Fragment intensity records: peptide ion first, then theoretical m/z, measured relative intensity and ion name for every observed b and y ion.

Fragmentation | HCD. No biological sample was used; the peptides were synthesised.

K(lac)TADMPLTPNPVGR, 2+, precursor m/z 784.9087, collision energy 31
```
950.542 / 999 [y9]
488.235 / 651 [b4]
639.357 / 558 [y6]
302.171 / 371 [b2]
740.405 / 336 [y7]
1081.582 / 219 [y10]
175.119 / 207 [y1]
1267.646 / 174 [y12]
475.775 / 161 [y9^2]
619.276 / 152 [b5]
232.140 / 123 [y2]
1196.609 / 86 [y11]
1368.694 / 81 [y13]
1141.556 / 65 [b10]
853.489 / 58 [y8]
514.260 / 50 [b9^2]
331.209 / 46 [y3]
669.342 / 41 [b12^2]
542.305 / 27 [y5]
```

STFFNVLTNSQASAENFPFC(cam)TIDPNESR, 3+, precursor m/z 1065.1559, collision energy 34
```
602.289 / 999 [y5]
1335.600 / 468 [y11]
717.316 / 175 [y6]
1091.479 / 139 [y9]
931.448 / 135 [y8]
262.151 / 103 [y2]
696.335 / 87 [b6]
830.400 / 75 [y7]
1238.547 / 74 [y10]
668.304 / 55 [y11^2]
175.119 / 45 [y1]
336.155 / 38 [b3]
1482.668 / 35 [y12]
1596.711 / 29 [y13]
809.419 / 26 [b7]
597.267 / 26 [b5]
741.838 / 21 [y12^2]
391.194 / 18 [y3]
483.224 / 16 [b4]
189.087 / 14 [b2]
505.237 / 13 [y4]
1111.542 / 13 [b10]
1310.638 / 12 [b12]
1725.754 / 10 [y14]
910.467 / 10 [b8]
1024.510 / 7 [b9]
1883.823 / 7 [y16]
546.243 / 5 [y9^2]
1796.791 / 5 [y15]
301.648 / 5 [y5^2]
359.162 / 4 [y6^2]
619.777 / 4 [y10^2]
863.380 / 4 [y14^2]
```

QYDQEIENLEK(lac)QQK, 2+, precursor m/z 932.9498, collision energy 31
```
147.113 / 999 [y1]
403.230 / 774 [y3]
603.346 / 627 [y4]
1088.558 / 615 [y8]
407.156 / 570 [b3]
275.171 / 508 [y2]
1201.642 / 481 [y9]
732.389 / 443 [y5]
292.129 / 314 [b2]
664.257 / 189 [b5]
868.921 / 165 [y13^2]
1330.685 / 130 [y10]
1262.554 / 120 [b10]
729.875 / 117 [y11^2]
535.215 / 109 [b4]
845.473 / 107 [y6]
959.516 / 102 [y7]
480.261 / 62 [y7^2]
1573.770 / 54 [y12]
1590.728 / 40 [b12]
1458.743 / 14 [y11]
```

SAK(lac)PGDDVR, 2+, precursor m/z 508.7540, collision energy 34
```
658.315 / 999 [y6]
274.187 / 357 [y2]
359.193 / 278 [b3]
175.119 / 77 [y1]
429.719 / 57 [y7^2]
561.263 / 54 [y5]
858.432 / 54 [y7]
389.214 / 47 [y3]
159.076 / 43 [b2]
329.661 / 41 [y6^2]
504.241 / 10 [y4]
929.469 / 3 [y8]
```

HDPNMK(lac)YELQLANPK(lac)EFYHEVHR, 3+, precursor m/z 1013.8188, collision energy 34
```
175.119 / 999 [y1]
1413.691 / 658 [y10]
253.093 / 562 [b2]
795.345 / 392 [b6]
987.480 / 361 [y7]
1087.451 / 313 [b8]
1116.522 / 276 [y8]
1328.594 / 250 [b10]
1200.535 / 223 [b9]
544.229 / 202 [b8^2]
707.349 / 197 [y10^2]
840.411 / 157 [y6]
1527.734 / 143 [y11]
677.348 / 139 [y5]
411.246 / 137 [y3]
```

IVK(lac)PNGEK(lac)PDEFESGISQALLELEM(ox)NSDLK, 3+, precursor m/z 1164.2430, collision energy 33
```
413.276 / 999 [b3]
1094.503 / 704 [y9]
965.461 / 492 [y8]
1320.672 / 486 [y11]
852.377 / 475 [y7]
1207.588 / 403 [y10]
147.113 / 401 [y1]
260.197 / 382 [y2]
1010.552 / 323 [b8]
462.256 / 306 [y4]
723.334 / 227 [y6]
1391.709 / 221 [y12]
213.160 / 156 [b2]
```

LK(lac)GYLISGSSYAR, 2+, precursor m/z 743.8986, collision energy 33
```
1173.590 / 999 [y11]
727.337 / 522 [y7]
840.421 / 417 [y8]
953.505 / 371 [y9]
314.207 / 238 [b2]
371.229 / 219 [b3]
1116.568 / 143 [y10]
640.305 / 119 [y6]
534.292 / 91 [b4]
175.119 / 82 [y1]
1373.706 / 39 [y12]
647.376 / 36 [b5]
583.283 / 25 [y5]
496.251 / 23 [y4]
409.219 / 14 [y3]
246.156 / 11 [y2]
687.357 / 8 [y12^2]
760.460 / 6 [b6]
```

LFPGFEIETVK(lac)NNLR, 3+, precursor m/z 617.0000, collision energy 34
```
716.405 / 999 [y5]
175.119 / 680 [y1]
516.289 / 537 [y4]
916.521 / 363 [y7]
1045.564 / 319 [y8]
815.473 / 276 [y6]
261.160 / 275 [b2]
288.203 / 239 [y2]
358.213 / 158 [b3]
1158.648 / 134 [y9]
402.246 / 117 [y3]
```

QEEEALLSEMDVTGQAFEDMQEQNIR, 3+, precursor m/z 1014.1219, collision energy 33
```
1309.584 / 999 [y10]
1033.473 / 786 [y8]
175.119 / 709 [y1]
918.446 / 703 [y7]
1162.516 / 678 [y9]
659.347 / 539 [y5]
1380.621 / 516 [y11]
530.305 / 469 [y4]
787.406 / 420 [y6]
700.315 / 325 [b6]
402.246 / 321 [y3]
1666.749 / 243 [y14]
587.231 / 237 [b5]
1565.701 / 232 [y13]
258.108 / 231 [b2]
288.203 / 193 [y2]
813.399 / 186 [b7]
1275.541 / 173 [b11]
1508.680 / 120 [y12]
387.151 / 112 [b3]
900.431 / 97 [b8]
883.412 / 78 [y15^2]
1532.678 / 65 [b14]
516.194 / 57 [b4]
```